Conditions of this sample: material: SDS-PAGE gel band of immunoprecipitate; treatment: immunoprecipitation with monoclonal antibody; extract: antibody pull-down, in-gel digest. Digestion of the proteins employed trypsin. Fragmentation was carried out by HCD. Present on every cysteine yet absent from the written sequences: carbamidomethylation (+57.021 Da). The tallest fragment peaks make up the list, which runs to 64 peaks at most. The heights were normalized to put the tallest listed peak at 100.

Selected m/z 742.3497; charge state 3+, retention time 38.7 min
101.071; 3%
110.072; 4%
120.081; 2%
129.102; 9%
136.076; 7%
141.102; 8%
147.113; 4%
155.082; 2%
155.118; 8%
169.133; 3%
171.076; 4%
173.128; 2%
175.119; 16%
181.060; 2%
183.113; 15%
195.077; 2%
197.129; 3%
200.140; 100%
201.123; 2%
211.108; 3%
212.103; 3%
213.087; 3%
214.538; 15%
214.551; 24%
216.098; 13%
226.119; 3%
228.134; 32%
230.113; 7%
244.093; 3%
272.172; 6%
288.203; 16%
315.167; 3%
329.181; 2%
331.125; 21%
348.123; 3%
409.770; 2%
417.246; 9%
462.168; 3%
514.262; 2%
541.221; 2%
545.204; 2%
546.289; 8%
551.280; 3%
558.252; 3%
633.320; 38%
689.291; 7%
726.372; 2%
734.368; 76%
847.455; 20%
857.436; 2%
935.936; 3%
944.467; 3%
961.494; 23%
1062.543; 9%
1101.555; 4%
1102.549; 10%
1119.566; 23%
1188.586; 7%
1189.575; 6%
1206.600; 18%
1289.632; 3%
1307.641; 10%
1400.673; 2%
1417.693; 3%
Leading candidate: NISQDMTQTSGTNLTSEELR
Confidence: confident
Theoretical neutral mass: 2224.0278 Da; Precursor error: -0.2 ppm; Matched intensity: 80%; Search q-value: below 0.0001; Taxon: Homo sapiens; Measured neutral mass: 2224.027 Da
Explained peaks: 101.071 is Imm-Q, 173.128 is internal IS-CO, 175.119 is y1, 183.113 is internal IS-H2O, 200.140 is a2, 201.123 is internal IS, 211.108 is b2-NH3, 212.103 is internal TQ-H2O, 216.098 is internal SQ, 228.134 is b2, 230.113 is internal TQ, 244.093 is internal QD, 288.203 is y2, 315.167 is b3, 329.181 is internal ISQ, 331.125 is internal SQD, 348.123 is internal DMT, 417.246 is y3, 462.168 is internal SQDM, 541.221 is b5-NH3, 546.289 is y4, 551.280 is y10-H2O 2+, 558.252 is b5, 633.320 is y5, 689.291 is b6, 734.368 is y6, 847.455 is y7, 944.467 is y8-NH3, 961.494 is y8, 1062.543 is y9, 1101.555 is y10-H2O, 1119.566 is y10, 1188.586 is y11-H2O, 1189.575 is y11-NH3, 1206.600 is y11, 1289.632 is y12-H2O, 1307.641 is y12, 1417.693 is y13-H2O